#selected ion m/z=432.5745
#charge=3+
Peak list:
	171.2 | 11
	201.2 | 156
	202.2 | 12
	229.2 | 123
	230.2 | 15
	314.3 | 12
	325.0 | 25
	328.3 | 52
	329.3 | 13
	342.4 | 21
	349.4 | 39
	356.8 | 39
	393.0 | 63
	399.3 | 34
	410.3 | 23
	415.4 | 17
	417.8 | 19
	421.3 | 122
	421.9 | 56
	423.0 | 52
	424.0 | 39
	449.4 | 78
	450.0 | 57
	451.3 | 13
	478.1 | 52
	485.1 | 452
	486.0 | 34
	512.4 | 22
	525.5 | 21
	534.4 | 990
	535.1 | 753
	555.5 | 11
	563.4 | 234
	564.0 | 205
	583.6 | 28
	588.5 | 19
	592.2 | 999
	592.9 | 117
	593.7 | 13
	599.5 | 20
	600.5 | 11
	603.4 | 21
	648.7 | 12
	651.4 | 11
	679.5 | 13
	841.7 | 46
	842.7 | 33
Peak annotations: 583.6 -> y5, 349.4 -> y7++, 393.0 -> y8++, 449.4 -> y9++, 485.1 -> y10++, 534.4 -> y11++, 229.2 -> b2, 399.3 -> b4, 512.4 -> b5, 599.5 -> b6, 201.2 -> a2, 600.5 -> b6 M+1
Ranking: {"DIVALSGGHTLGR": 0.65, "DIVALSGGHTIGR": 0.35}

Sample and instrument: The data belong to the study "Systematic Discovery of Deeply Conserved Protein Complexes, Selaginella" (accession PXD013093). The analysed material came from Selaginella moellendorffii. Experimental condition: run type: fraction series; material: green tissue; extract: native protein extract, size exclusion chromatography; fraction: SEC fraction 26. Proteins were proteolysed with trypsin. Instrument | Orbitrap Fusion Lumos. Low-resolution MS/MS; allow 0.5 m/z on fragment masses.